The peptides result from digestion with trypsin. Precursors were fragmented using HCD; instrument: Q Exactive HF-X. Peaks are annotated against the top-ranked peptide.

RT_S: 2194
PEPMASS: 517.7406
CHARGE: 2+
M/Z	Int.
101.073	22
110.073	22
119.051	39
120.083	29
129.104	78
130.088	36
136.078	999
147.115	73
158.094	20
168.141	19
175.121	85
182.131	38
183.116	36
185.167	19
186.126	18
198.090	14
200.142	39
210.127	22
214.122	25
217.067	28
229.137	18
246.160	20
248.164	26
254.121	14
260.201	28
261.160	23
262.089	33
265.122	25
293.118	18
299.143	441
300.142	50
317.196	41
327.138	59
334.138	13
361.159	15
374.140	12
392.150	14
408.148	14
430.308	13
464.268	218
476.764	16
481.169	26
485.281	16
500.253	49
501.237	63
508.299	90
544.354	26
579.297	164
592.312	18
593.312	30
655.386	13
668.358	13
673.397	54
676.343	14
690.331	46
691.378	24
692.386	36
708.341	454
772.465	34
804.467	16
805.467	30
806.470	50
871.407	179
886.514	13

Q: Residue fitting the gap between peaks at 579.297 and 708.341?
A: For a gap of 129.044, the match is glutamate (E), with residue mass 129.043.

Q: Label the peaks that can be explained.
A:
120.083: immonium F
136.078: immonium Y
158.094: y1-NH3
175.121: y1
246.160: y2
265.122: YE-CO internal
293.118: YE internal
299.143: a2
317.196: y3
327.138: b2
374.140: EDF-H2O internal
392.150: EDF internal
408.148: YED internal
464.268: y4
579.297: y5
690.331: y6-H2O
708.341: y6
871.407: y7

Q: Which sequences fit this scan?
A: YYEDFAAR
Match confidence: high

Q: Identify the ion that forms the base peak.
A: The peak at m/z 136.078 belongs to immonium Y, i.e. the immonium ion of tyrosine.

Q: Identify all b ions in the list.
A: b2.

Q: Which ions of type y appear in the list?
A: y1, y2, y3, y4, y5, y6 and y7.

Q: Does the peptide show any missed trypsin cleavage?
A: It has none.